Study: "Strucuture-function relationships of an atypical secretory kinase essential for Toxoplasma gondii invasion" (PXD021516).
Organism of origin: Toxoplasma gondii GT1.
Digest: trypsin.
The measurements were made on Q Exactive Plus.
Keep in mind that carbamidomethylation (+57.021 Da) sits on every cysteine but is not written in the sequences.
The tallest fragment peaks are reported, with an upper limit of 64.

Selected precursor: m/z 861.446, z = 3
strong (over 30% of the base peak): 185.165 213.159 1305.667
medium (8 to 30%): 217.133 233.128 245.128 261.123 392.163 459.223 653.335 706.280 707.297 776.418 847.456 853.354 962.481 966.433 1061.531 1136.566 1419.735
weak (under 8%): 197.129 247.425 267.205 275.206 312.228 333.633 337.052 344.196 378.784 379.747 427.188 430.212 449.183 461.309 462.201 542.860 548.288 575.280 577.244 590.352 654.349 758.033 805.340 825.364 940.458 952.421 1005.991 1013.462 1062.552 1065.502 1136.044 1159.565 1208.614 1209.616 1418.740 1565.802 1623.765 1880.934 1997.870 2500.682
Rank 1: VLVPYMGGAEFLPFVDAGEESVKK
Confidence: firm
Mods: none | Formula: C120H184N26O35S | Matched intensity: 73% | Cleavages seen: 15 of 23 | Protein match: serine--tRNA ligase (TGGT1_251690, S7WG10) | Order taken from the database: V1-L2, P4-Y5, G7-E10, G18-E19, S21-V22
Labelled peaks:
275.21,y2
461.31,y4
590.35,y5
776.42,y7
847.46,y8
962.48,y9
1061.53,y10
1208.61,y11
1305.67,y12
653.34,y12++
1418.74,y13
1565.80,y14
940.46,y18++
1005.99,y19++
1136.04,y21++
213.16,b2
312.23,b3
1209.62,b23-H2O++
185.17,a2
197.13,int(VP)
217.13,int(PF-CO)
233.13,int(PY-CO)
245.13,int(PF)
261.12,int(PY)
344.20,int(PFV)
392.16,int(PYM)
449.18,int(PYMG)
459.22,int(PFVD)
577.24,int(PYMGGA)